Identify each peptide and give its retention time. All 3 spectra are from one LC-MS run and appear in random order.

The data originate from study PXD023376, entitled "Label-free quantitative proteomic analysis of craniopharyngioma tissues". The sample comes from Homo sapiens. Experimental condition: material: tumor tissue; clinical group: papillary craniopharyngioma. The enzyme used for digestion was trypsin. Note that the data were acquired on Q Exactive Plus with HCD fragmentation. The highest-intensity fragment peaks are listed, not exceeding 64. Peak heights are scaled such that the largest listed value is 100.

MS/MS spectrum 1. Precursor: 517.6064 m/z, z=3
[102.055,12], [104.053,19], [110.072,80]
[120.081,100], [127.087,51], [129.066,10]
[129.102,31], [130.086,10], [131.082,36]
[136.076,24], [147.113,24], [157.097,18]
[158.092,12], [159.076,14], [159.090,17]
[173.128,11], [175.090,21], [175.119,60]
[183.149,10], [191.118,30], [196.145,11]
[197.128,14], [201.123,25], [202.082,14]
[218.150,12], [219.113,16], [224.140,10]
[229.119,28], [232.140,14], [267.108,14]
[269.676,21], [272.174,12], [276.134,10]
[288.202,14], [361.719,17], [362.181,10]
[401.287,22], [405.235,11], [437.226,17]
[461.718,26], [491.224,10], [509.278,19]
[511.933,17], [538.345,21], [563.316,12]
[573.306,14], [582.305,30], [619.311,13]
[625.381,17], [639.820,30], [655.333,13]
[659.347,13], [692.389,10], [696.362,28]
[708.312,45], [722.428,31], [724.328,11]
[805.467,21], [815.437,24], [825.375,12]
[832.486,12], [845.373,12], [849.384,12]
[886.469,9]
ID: QLHEFSSPSHLLR
P(correct): 99%
Assignments: 175.12 y1 +R | 288.20 y2 +L | 401.29 y3 +L | 538.35 y4 +H | 269.68 y4(2+) | 625.38 y5 +S | 722.43 y6 +P | 361.72 y6(2+) | 405.24 y7(2+) +S | 437.23 y11(3+) | 158.09 y1-NH3 | 224.14 b2-H2O | 362.18 b3-NH3 | 491.22 b4-NH3 | 511.93 p-NH3(3+) | 102.06 Imm-E | 110.07 Imm-H | 120.08 Imm-F
RT: 41.7 min

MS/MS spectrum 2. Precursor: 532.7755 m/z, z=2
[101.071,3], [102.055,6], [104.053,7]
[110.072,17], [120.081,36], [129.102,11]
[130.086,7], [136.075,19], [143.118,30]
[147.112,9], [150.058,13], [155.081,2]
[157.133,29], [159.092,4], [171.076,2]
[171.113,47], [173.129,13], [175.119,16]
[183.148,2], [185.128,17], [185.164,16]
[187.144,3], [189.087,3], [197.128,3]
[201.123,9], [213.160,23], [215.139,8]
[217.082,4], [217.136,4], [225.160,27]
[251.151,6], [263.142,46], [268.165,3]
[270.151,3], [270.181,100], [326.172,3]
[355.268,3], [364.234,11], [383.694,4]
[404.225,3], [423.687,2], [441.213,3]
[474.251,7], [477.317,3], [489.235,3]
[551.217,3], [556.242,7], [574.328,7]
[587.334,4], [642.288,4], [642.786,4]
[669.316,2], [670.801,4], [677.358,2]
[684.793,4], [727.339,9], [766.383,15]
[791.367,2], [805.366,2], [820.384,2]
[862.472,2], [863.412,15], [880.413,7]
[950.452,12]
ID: ALNPLDYMK
P(correct): 99%
Assignments: 147.11 y1 +K | 441.21 y3 +YM | 556.24 y4 +D | 669.32 y5 +L | 766.38 y6 +P | 383.69 y6(2+) | 880.41 y7 +N | 185.13 b2 +AL | 129.10 y1-H2O | 130.09 y1-NH3 | 863.41 y7-NH3 | 157.13 a2 | 326.17 int. PLD | 489.24 int. PLDY | 104.05 Imm-M | 136.08 Imm-Y
RT: 106.8 min

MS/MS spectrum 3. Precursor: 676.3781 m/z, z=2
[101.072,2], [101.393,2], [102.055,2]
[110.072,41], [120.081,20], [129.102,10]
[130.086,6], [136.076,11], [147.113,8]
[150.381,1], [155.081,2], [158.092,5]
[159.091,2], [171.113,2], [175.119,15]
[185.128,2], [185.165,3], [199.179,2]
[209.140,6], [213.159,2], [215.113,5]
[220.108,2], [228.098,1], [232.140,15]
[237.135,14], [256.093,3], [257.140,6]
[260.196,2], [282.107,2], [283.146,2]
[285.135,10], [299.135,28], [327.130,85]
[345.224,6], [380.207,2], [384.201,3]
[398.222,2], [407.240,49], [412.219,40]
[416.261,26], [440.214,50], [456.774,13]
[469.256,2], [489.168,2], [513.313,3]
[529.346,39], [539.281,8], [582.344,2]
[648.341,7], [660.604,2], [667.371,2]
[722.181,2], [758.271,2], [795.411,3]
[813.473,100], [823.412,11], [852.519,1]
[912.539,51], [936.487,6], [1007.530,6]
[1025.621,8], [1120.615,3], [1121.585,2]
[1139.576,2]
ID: (-17.03)-QSGAIVHFIALGR
P(correct): 99%
Assignments: 175.12 y1 +R | 232.14 y2 +G | 345.22 y3 +L | 416.26 y4 +A | 529.35 y5 +I | 813.47 y7 +HF | 407.24 y7(2+) | 912.54 y8 +V | 456.77 y8(2+) | 1025.62 y9 +I | 513.31 y9(2+) | 256.09 b3 +(-17.03)-QSG | 327.13 b4 +A | 440.21 b5 +I | 539.28 b6 +V | 823.41 b8 +HF | 936.49 b9 +I | 1007.53 b10 +A | 1120.62 b11 +L | 158.09 y1-NH3 | 215.11 y2-NH3 | 228.10 a3 | 299.14 a4 | 412.22 a5 | 795.41 a8 | 667.37 p-H2O(2+) | 171.11 int. LG | 185.13 int. AI | 185.17 int. IV-CO | 209.14 int. VH-CO | 213.16 int. IV | 237.14 int. VH | 257.14 int. HF-CO | 285.14 int. HF | 384.20 int. VHF | 469.26 int. HFIA | 101.07 Imm-Q | 110.07 Imm-H | 120.08 Imm-F
RT: 148.7 min